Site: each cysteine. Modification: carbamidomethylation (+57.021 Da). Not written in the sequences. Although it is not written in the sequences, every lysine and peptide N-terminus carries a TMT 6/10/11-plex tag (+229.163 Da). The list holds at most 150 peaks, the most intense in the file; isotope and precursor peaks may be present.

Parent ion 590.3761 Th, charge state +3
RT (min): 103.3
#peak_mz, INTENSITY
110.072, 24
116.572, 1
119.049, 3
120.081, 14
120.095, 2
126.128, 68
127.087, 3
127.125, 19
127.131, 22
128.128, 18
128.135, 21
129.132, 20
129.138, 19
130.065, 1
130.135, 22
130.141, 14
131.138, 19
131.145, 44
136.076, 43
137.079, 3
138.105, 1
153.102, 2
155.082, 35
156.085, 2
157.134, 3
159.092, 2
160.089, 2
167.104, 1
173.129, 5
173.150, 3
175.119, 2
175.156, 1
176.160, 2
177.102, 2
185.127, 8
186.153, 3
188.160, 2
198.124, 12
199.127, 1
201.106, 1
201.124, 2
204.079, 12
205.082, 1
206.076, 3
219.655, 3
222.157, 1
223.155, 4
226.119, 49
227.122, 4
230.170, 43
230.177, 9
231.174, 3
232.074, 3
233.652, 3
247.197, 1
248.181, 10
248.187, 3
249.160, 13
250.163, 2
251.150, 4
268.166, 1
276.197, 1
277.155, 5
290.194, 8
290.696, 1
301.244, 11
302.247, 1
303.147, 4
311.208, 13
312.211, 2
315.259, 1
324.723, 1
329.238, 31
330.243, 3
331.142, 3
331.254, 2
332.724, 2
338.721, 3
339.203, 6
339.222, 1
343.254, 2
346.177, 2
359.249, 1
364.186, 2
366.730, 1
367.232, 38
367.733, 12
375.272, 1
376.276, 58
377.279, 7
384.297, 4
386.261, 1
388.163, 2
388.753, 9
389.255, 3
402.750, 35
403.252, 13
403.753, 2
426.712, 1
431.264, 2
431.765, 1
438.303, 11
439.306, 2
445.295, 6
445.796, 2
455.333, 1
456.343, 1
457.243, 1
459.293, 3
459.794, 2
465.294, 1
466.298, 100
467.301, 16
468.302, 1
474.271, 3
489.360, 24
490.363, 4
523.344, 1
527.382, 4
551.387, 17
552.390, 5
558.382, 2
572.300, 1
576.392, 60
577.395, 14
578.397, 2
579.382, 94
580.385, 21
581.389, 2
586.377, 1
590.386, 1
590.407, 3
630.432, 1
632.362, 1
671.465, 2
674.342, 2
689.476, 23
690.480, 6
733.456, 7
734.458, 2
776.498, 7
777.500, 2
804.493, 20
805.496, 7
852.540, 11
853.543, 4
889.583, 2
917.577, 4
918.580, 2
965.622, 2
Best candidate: VHIPGAIYLSIK (prob. 99%)
Backbone bonds with an ion: 11 of 11
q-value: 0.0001
Protein match: Zinc finger ZZ-type and EF-hand domain-containing protein 1 (ZZEF1, O43149)
Neutral mass: 1768.106 Da
Residues whose order the peaks leave open: none
Peak annotations: 466.298: b2; 579.382: b3; 126.128: tag reporter; 576.392: y3; 376.276: y1; 226.119: PGA internal; 131.145: tag reporter; 230.170: intact tag; 136.076: imm Y; 367.232: b5 2+; 155.082: PG internal; 402.750: b6 2+; 329.238: b1; 110.072: imm H; 489.360: y2; 689.476: y4; 127.131: tag reporter; 130.135: tag reporter; 580.385: b3 iso1; 128.135: tag reporter; 129.132: tag reporter; 804.493: b6; 127.125: tag reporter; 129.138: tag reporter; 131.138: tag reporter; 128.128: tag reporter; 551.387: a3; 467.301: b2 iso1; 130.141: tag reporter; 577.395: y3 iso1; 403.252: b6 2+ iso1; 249.160: IY-CO internal; 367.733: b5 2+ iso1; 438.303: a2; 301.244: a1; 852.540: y5; 185.127: AI internal; 290.194: b3 2+; 377.279: y1 iso1; 805.496: b6 iso1; 776.498: a6; 733.456: b5; 339.203: IPGA internal; 690.480: y4 iso1; 277.155: IY internal; 552.390: a3 iso1; 173.129: LS-CO internal; 853.543: y5 iso1; 917.577: b7; 251.150: HI internal; 227.122: PGA internal iso1; 490.363: y2 iso1; 223.155: HI-CO internal; 459.293: b7 2+; 233.652: b2 2+; 338.721: b4 2+; 231.174: intact tag iso1; 330.243: b1 iso1; 127.087: PG-CO internal; 137.079: imm Y iso1; 157.134: AI-CO internal; 777.500: a6 iso1; 459.794: b7 2+ iso1; 201.124: LS internal; 558.382: y3-H2O; 918.580: b7 iso1; 250.163: IY-CO internal iso1; 889.583: a7; 346.177: YLS-H2O internal; 156.085: PG internal iso1; 671.465: y4-H2O; 734.458: b5 iso1; 403.753: b6 2+ iso2; 439.306: a2 iso1; 578.397: y3 iso2; 965.622: y6; 364.186: YLS internal; 581.389: b3 iso2; 290.696: b3 2+ iso1; 468.302: b2 iso2; 359.249: y1-NH3; 268.166: IPG internal; 302.247: a1 iso1; 339.222: b4 2+ iso1

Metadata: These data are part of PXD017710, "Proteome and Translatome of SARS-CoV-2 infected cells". Sampled organism(s): Homo sapiens. Conditions of this sample: run type: fraction series; material: cells; fraction: 8. The peptides come from proteins digested with trypsin. Run on Q Exactive HF, fragmented with HCD.